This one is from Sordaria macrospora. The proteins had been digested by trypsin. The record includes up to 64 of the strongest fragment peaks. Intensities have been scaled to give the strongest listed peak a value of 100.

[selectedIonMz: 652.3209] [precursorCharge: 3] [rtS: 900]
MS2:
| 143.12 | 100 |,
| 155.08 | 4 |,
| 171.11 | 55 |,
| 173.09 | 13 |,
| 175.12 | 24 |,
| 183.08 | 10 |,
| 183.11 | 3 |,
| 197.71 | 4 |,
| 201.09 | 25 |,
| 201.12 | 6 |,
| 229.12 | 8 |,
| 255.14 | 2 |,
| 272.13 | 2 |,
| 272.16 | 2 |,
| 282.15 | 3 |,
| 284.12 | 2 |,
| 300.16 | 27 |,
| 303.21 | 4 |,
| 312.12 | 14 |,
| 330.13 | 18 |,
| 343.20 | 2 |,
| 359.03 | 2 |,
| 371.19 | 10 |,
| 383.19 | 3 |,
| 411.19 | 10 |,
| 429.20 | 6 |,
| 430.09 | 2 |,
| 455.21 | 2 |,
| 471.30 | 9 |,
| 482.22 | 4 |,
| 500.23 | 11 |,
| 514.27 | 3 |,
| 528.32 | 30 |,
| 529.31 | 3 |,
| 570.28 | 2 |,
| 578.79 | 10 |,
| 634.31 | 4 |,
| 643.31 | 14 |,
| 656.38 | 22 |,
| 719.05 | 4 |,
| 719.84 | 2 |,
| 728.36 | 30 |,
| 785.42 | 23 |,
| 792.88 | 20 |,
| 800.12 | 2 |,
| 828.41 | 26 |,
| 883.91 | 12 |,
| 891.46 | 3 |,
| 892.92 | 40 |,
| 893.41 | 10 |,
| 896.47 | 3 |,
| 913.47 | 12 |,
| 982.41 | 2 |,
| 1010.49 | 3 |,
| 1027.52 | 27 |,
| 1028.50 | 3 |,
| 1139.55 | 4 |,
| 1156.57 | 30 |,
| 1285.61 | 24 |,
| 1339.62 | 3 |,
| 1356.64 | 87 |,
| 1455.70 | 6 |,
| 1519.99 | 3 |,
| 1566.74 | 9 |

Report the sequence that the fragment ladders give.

Taking the precursor at m/z 652.3209 with its charge of 3+, we get a neutral mass of 1953.941 Da.

Beginning at water plus a proton (19.018), read the y ions from the C-terminus:
y1 175.12: +156.10 = R
y2 303.21: +128.09 = K
y4 471.30: +168.09 = a mass that would fit A + P
y5 528.32: +57.02 = G
y6 656.38: +128.06 = Q
y7 785.42: +129.04 = E
y9 1027.52: +242.10 = a mass that would fit N + Q
y10 1156.57: +129.05 = E
y11 1285.61: +129.04 = E
y12 1356.64: +71.03 = A
y13 1455.70: +99.06 = V
Final y -> MH+: 499.25 = residues not identified by this step

b series, read from the N-terminus, beginning at a proton (1.007):
b2 171.11: +170.10 = a mass that would fit A + V, or G + L/I
b3 300.16: +129.05 = E
b4 371.19: +71.03 = A
b5 500.23: +129.04 = E

These steps get as far as [170.10 Da]EAEVAEE[242.10 Da]EQG[168.09 Da]KR, leaving the gaps open.

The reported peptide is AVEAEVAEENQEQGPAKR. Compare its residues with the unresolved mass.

The gap of 170.10 is AV, calculated 170.106.
The gap of 242.10 is NQ, calculated 242.102.
The gap of 168.09 is PA, calculated 168.090.
Whole peptide: calculated 1953.939 Da, measured 1953.941.

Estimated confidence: 99%
Explained peaks:
  143.12 a_2
  1356.64 y_12
  171.11 b_2
  892.92 y_16++
  728.36 y_13++
  1156.57 y_10
  528.32 y_5
  300.16 b_3
  1027.52 y_9
  828.41 y_15++
  201.09 internal EA
  1285.61 y_11
  175.12 y_1
  785.42 y_7
  656.38 y_6
  792.88 y_14++
  330.13 internal EAE
  312.12 internal EAE-H2O
  643.31 y_11++
  173.09 internal EA-CO
  883.91 y_16-H2O++
  500.23 b_5
  578.79 y_10++
  371.19 b_4
  183.08 internal EA-H2O
  1566.74 y_14-H2O
  471.30 y_4
  229.12 internal VE
  429.20 internal VEAE
  201.12 internal VE-CO
  1455.70 y_13
  155.08 internal GP
  303.21 y_2
  1139.55 y_10-NH3
  482.22 b_5-H2O
  634.31 y_11-H2O++
  1339.62 y_12-NH3
  1010.49 y_9-NH3
  514.27 y_9++
  282.15 b_3-H2O
  896.47 y_8-NH3
  719.84 y_13-NH3++
  343.20 a_4
  570.28 y_10-NH3++
  272.16 a_3